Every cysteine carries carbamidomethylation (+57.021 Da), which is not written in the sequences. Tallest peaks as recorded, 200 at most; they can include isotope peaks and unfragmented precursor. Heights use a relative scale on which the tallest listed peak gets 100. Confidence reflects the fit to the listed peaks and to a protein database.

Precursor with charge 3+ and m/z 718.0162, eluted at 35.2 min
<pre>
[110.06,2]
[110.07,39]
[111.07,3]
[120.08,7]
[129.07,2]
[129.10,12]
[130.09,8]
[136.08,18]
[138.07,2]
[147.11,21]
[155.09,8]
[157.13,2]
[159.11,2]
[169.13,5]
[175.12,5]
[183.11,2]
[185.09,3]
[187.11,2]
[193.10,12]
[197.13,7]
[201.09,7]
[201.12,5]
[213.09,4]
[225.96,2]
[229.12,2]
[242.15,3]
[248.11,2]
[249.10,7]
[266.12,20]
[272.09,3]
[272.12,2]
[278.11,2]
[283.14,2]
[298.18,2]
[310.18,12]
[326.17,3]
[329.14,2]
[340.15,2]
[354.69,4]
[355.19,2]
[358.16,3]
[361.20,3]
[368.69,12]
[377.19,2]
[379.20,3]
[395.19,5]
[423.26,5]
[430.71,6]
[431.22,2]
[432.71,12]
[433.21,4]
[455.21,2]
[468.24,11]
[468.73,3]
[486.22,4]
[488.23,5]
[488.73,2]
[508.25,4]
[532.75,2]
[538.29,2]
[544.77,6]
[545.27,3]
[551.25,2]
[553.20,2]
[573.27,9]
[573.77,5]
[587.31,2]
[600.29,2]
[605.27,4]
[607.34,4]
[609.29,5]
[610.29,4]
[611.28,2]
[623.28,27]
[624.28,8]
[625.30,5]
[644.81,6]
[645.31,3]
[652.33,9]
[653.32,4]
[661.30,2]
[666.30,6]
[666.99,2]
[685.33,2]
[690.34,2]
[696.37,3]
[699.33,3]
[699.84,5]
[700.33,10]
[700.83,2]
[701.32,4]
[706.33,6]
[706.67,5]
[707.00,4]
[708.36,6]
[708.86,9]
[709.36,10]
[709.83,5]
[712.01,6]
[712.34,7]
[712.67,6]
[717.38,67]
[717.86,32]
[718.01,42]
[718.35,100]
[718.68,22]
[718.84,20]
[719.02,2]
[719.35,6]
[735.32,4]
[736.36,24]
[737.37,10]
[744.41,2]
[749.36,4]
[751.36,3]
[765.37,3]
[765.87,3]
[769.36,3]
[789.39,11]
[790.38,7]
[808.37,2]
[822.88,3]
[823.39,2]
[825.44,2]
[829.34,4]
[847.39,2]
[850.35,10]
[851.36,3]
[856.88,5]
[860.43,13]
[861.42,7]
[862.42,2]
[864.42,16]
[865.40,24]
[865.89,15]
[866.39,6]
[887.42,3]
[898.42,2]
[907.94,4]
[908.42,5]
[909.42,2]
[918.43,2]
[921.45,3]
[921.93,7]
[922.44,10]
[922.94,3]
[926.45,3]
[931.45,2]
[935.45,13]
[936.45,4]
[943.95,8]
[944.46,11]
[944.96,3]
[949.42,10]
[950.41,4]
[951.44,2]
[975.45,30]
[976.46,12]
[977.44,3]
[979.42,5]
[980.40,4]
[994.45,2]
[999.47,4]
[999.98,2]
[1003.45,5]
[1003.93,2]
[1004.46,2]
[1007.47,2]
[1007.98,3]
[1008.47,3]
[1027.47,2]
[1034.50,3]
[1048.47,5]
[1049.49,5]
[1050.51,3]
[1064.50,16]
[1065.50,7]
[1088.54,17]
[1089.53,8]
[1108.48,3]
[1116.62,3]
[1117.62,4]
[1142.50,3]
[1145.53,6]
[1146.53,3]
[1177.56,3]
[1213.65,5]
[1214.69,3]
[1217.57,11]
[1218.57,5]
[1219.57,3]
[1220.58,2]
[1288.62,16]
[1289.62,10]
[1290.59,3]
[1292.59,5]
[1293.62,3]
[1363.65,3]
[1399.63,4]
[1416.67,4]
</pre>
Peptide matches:
  HQLEDIQAEIDAHNDIYK	secure, 99%
Modified residues: none | Elemental formula: C93H142N26O33 | Calculated monoisotopic mass: 2151.0233 Da | Bonds covered: 16 of 17 | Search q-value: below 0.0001 | Protein: Putative utrophin (SMAX5B_019673, A0A2U9CTT6) | Protein positions: 2612-2629 | Organism: Scophthalmus maximus | Order not fixed by the main ion series: H1-Q2
Assigned peaks: immonium H (110.07), immonium H 13C (111.07), y1-H2O (129.10), y1-NH3 (130.09), immonium Y (136.08), y1 (147.11), int. AE (201.09), int. DI-CO (201.12), int. DI (229.12), int. QL (242.15), b2-H2O (248.11), b2-NH3 (249.10), b2 (266.12), y2 (310.18), int. QAE (329.14), int. LED-H2O (340.15), int. LED (358.16), b3-H2O (361.20), b6++ (368.69), b3 (379.20), y6++ (395.19), y3 (423.26), y7++ (430.71), y7++ 13C (431.22), b7++ (432.71), b7++ 13C (433.21), b8++ (468.24), int. QLED (486.22), y8++ (488.23), y8++ 13C (488.73), b4 (508.25), b9++ (532.75), y4 (538.29), y9++ (544.77), y9++ 13C (545.27), y10-H2O++ (600.29), b5-H2O (605.27), y10++ (609.29), b5 (623.28), b5 13C (624.28), y11++ (644.81), y11++ 13C (645.31), y5 (652.33), y12-H2O++ (699.84), y12-NH3++ (700.33), y12-NH3++ 13C (700.83), p-H2O+++ (712.01), p-H2O+++ 13C (712.34), p+++ (718.01), b6 (736.36), b6 13C (737.37), y13++ (765.37), y13++ 13C (765.87), y6 (789.39), y14++ (822.88), b7-NH3 (847.39), b15-NH3++ (856.88), y7 (860.43), b7 (864.42), b15++ (865.40), y15++ (887.42), b8-NH3 (918.43), b16++ (921.93), b8 (935.45), b8 13C (936.45), y16++ (943.95), y8 (975.45), y8 13C (976.46), b17-H2O++ (994.45), y17-NH3++ (999.47), y17-NH3++ 13C (999.98), b17++ (1003.45), b9 (1064.50), b9 13C (1065.50), y9 (1088.54), b10 (1177.56), y10 (1217.57), y10 13C (1218.57), y10 13C2 (1219.57), y10 13C3 (1220.58), y11 (1288.62), y11 13C (1289.62), b11 (1292.59), b12 (1363.65), y12-NH3 (1399.63), y12 (1416.67)

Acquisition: The sample analysed here came from Scophthalmus maximus. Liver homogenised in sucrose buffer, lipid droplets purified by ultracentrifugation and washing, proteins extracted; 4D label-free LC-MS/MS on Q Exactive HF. Sample details: material: liver lipid droplets; time: 48 hours post-injection; treatment: PBS injection (control). Digestion of the proteins employed trypsin. Acquisition: HCD on Q Exactive HF.